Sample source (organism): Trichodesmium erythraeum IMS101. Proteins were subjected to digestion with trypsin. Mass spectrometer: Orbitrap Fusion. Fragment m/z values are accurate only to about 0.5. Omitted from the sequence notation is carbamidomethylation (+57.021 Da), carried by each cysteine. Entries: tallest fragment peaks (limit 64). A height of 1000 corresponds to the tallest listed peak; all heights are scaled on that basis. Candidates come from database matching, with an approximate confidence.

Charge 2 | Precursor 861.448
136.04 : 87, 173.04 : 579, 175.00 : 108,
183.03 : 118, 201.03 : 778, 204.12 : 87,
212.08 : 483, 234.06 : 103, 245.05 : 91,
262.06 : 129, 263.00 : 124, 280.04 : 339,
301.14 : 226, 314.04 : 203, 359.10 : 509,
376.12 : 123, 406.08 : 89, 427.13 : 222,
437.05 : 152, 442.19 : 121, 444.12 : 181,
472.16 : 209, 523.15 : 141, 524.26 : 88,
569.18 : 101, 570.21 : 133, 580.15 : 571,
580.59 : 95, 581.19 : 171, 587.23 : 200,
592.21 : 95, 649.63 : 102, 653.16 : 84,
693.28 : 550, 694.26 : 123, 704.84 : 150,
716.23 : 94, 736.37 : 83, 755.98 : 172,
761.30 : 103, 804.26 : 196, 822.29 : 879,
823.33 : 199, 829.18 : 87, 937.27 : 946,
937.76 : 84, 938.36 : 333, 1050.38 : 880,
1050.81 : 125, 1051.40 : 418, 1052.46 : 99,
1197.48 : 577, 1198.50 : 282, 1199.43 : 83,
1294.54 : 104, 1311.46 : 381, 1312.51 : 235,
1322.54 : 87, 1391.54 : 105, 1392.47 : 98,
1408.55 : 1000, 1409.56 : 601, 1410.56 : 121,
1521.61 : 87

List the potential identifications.
TVLPNFLDELGFNSR (99%)

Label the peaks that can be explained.
173.04 → a(2)+
175.00 → y(1)+
183.03 → b(2)-H2O+
201.03 → b(2)+
245.05 → y(2)-NH3+
262.06 → y(2)+
314.04 → b(3)+
376.12 → y(3)+
523.15 → y(4)+
580.15 → y(5)+
693.28 → y(6)+
694.26 → y(6)+ 13C
704.84 → y(12)++
761.30 → y(13)++
804.26 → y(7)-H2O+
822.29 → y(7)+
823.33 → y(7)+ 13C
937.27 → y(8)+
1050.38 → y(9)+
1197.48 → y(10)+
1198.50 → y(10)+ 13C
1294.54 → y(11)-NH3+
1311.46 → y(11)+
1312.51 → y(11)+ 13C
1391.54 → y(12)-NH3+
1392.47 → y(12)-NH3+ 13C
1408.55 → y(12)+
1409.56 → y(12)+ 13C
1521.61 → y(13)+

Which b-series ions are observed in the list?
b2 and b3.

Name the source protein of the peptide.
Thiamine biosynthesis protein ThiS (Tery_2584, Q111P3), residues 20 to 34.